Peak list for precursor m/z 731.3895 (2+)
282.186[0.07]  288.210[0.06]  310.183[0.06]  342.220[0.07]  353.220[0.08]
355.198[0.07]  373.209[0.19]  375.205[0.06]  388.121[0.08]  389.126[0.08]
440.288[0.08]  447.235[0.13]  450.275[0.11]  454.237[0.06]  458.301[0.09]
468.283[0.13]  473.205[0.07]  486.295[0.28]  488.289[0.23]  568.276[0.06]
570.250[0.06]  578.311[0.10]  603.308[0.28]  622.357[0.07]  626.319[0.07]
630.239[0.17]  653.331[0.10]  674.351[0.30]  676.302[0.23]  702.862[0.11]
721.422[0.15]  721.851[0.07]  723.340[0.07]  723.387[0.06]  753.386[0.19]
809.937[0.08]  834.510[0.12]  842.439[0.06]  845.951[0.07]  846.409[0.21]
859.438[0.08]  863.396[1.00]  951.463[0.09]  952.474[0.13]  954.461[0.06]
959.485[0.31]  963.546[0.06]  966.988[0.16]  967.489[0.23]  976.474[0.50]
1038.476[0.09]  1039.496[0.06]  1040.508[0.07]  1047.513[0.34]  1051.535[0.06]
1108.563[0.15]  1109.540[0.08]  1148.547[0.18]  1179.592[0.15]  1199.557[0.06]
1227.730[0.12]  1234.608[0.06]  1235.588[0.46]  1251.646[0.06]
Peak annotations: 488.29 -> y(4); 603.31 -> y(5); 863.40 -> y(7); 976.47 -> y(8); 1047.51 -> y(9); 1148.55 -> y(10); 1235.59 -> y(11); 486.30 -> b(5); 468.28 -> b(5)-H2O; 373.21 -> int LSTA
Proposed sequence: LLSTALMEDAEIR
Certainty: 99%
Mods: none; Theoretical neutral mass: 1460.7545 Da; Matched intensity: 39%; Backbone bonds with an ion: 7 of 12; Order not fixed by the main ion series: M7-E8, A10-R13

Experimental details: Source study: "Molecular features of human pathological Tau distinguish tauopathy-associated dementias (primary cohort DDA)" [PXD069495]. Sample: Homo sapiens. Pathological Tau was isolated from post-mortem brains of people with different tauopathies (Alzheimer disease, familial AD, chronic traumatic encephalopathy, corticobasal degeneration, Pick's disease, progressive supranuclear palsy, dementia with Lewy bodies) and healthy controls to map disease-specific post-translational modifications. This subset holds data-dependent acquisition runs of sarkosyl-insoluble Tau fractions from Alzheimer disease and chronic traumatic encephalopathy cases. Experimental condition: material: cerebral cortex; clinical group: chronic traumatic encephalopathy; extract: sarkosyl-insoluble fraction. Digestion protease: trypsin. Mass spectrometer: timsTOF Pro.